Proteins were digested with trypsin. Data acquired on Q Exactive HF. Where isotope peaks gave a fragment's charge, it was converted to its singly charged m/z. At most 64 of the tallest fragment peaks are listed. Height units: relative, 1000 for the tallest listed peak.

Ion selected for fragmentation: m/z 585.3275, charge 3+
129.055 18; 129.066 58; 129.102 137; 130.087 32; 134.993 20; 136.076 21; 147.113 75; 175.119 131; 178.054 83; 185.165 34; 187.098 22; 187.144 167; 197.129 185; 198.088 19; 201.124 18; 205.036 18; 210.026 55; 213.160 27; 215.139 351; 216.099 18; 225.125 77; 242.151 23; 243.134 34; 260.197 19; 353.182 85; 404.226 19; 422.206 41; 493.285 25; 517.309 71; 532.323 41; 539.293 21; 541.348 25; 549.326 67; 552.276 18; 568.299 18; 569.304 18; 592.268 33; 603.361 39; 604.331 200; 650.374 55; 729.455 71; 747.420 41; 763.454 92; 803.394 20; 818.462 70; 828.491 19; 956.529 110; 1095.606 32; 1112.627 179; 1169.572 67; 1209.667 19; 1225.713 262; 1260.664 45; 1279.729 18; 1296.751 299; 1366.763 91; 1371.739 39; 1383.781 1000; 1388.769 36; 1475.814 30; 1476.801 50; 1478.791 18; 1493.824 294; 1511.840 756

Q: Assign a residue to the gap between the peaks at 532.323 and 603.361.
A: Gap of 71.038 observed, consistent with residue mass 71.037 for alanine (A).

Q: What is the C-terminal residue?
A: Arginine (R)

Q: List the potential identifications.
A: EIQSAIRPAGQATQKR (99%)

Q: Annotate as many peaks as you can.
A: int. AG at 129.066, y1 at 175.119, int. QS-H2O at 198.088, a2 at 215.139, int. QS at 216.099, b2-H2O at 225.125, int. IQ at 242.151, b2 at 243.134, b3-H2O at 353.182, y4 at 532.323, y5 at 603.361, y14-H2O^2+ at 747.420, y9 at 956.529, y10-NH3 at 1095.606, y10 at 1112.627, y11 at 1225.713, y12-NH3 at 1279.729, y12 at 1296.751, y13-NH3 at 1366.763, y13 at 1383.781, y14-H2O at 1493.824, y14 at 1511.840

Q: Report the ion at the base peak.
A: mz=1383.781; ion=y13; description=the last 13 residues (SAIRPAGQATQKR), charge 1+